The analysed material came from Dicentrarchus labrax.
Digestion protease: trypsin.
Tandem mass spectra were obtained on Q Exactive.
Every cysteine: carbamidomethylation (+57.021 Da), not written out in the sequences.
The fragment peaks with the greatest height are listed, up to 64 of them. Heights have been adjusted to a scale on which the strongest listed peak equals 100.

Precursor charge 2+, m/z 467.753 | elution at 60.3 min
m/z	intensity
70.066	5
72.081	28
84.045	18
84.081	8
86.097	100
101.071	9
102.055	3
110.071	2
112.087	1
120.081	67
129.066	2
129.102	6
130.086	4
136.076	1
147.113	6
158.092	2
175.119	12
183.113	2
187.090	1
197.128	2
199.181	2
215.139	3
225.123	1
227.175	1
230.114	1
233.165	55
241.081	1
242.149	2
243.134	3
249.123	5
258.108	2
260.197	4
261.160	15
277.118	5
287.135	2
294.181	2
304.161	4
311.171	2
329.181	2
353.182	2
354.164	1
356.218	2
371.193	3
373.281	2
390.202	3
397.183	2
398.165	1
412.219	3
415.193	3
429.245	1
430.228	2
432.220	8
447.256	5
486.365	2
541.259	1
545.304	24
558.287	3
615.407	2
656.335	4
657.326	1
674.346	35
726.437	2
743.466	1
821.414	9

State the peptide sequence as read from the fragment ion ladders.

Precursor m/z = 467.753, charge = 2+, neutral mass = 933.491 Da.

From the C-terminus, the y series, with water plus one proton (19.018) as its origin:
y1 175.119: +156.101 = R
y2 304.161: +129.042 = E
y3 432.220: +128.059 = Q
y4 545.304: +113.084 = L/I
y5 674.346: +129.042 = E
y6 821.414: +147.068 = F
Gap from the last y ion to MH+: 113.08 = L/I

b ions: N-terminus first, starting mass one proton (1.007):
b2 261.160: +260.153 = a mass that would fit F + L/I
b3 390.202: +129.042 = E

The assignment is LFELQER, and calculation gives its mass as 933.492 Da. The masses do not tell L from I, so that choice is not read from the ladders.

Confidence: very strong
Labelled peaks:
y1: 175.12
y2: 304.16
y3: 432.22
y4: 545.30
y5: 674.35
y6: 821.41
b2: 261.16
b3: 390.20
y1-NH3: 158.09
y2-NH3: 287.14
y3-NH3: 415.19
y5-H2O: 656.34
y5-NH3: 657.33
a2: 233.17
internal-EL-CO: 215.14
internal-EL-H2O: 225.12
internal-QE-CO: 230.11
internal-LQ: 242.15
internal-EL: 243.13
internal-FE-CO: 249.12
internal-QE: 258.11
internal-FE: 277.12
internal-ELQ-H2O: 353.18
internal-ELQ: 371.19
Imm-E-H2O: 84.05
Imm-L/I: 86.10
Imm-Q: 101.07
Imm-E: 102.06
Imm-R-NH3: 112.09
Imm-F: 120.08
Further peaks fit a co-eluting peptide: KAETQVQELLLK (3+), giving y1 147.11, y2 260.20, b3 329.18, y3 373.28, b4 430.23, y4 486.37, b5 558.29, y5 615.41, y6 743.47